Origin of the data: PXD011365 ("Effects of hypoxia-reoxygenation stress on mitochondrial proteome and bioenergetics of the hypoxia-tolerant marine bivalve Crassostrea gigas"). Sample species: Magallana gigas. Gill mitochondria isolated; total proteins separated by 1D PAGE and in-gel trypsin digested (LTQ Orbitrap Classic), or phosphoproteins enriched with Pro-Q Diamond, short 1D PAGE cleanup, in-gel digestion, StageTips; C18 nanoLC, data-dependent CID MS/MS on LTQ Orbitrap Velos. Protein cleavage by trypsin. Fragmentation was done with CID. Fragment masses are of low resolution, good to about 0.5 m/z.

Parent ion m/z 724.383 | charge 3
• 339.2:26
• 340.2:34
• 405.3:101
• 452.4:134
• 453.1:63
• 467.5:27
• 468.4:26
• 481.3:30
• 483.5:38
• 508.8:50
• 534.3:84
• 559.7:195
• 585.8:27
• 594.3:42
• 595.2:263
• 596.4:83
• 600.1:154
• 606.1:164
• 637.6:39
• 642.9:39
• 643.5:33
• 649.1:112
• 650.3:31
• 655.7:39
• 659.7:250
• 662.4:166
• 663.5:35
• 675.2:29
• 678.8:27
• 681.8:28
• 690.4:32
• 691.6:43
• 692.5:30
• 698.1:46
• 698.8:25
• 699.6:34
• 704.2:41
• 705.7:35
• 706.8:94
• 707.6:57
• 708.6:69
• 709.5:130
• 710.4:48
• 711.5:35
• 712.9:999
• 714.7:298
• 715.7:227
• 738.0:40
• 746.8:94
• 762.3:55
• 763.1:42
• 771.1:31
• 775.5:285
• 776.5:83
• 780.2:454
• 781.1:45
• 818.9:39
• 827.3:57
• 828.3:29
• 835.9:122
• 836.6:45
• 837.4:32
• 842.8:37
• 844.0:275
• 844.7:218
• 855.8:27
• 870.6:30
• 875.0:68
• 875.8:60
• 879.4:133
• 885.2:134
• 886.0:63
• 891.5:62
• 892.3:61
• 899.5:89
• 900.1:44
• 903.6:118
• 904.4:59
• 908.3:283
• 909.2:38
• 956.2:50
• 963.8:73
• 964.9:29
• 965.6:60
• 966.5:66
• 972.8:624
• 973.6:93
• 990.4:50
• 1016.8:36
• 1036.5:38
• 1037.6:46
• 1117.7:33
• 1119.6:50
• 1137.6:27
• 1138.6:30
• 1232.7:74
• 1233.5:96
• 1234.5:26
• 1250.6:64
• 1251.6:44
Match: QVEQQLQEATIKLQETER
Reliability: 99%
Elemental formula: C91H155N27O34; Share of listed intensity explained: 42%; Cleavages seen: 13 of 17; From protein: Myosin heavy chain, non-muscle (CGI_10008717, K1QXX7); Residues: 1020-1037; Protein's organism: Magallana gigas; Measured neutral mass: 2170.127 Da; Order taken from the database: Q1-V2, L6-Q7, T16-R18
Annotated peaks: y16(2+) 972.8, y13(2+) 780.2, y6 775.5, y15(2+) 908.3, y14(2+) 844.0, y10(2+) 595.2, y11(2+) 659.7, y9(2+) 559.7, y5 662.4, y15(3+) 606.1, y7(2+) 452.4, b6-17 709.5, y7 903.6, y16(3+) 649.1, y3 405.3, b13-18(2+) 746.8, y4 534.3, y6 iso1 776.5, y7 iso1 904.4, b6-17 iso1 710.4, y8 1016.8, y5 iso1 663.5, y9 1117.7